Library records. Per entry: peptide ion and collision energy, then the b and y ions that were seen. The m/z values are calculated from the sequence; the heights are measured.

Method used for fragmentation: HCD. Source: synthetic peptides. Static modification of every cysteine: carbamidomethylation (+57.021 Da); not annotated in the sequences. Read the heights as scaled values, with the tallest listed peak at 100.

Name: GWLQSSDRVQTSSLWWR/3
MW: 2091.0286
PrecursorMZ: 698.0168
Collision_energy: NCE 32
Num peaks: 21
175.119 14 y1
244.108 100 b2
357.192 10 b3
361.198 6 y2
547.278 8 y3
659.854 17 y10^2
660.362 15 y4
673.328 3 b12^2
717.368 7 y11^2
747.394 7 y5
760.884 21 y12^2
773.386 1 b14^2
804.400 99 y13^2
834.426 8 y6
868.429 85 y14^2
924.971 67 y15^2
930.443 3 b8
935.473 10 y7
1029.511 2 b9
1063.532 6 y8
1162.600 4 y9

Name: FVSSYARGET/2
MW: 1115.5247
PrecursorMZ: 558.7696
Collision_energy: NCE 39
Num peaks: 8
247.144 16 b2
334.176 2 b3
462.231 4 y4
533.268 11 y5
696.331 12 y6
783.363 16 y7
870.395 100 y8
969.464 9 y9

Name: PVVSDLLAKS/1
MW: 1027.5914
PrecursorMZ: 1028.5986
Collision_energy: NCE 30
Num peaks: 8
197.128 49 b2
296.197 39 b3
383.229 17 b4
418.266 13 y4
498.256 71 b5
611.340 100 b6
724.424 59 b7
795.461 30 b8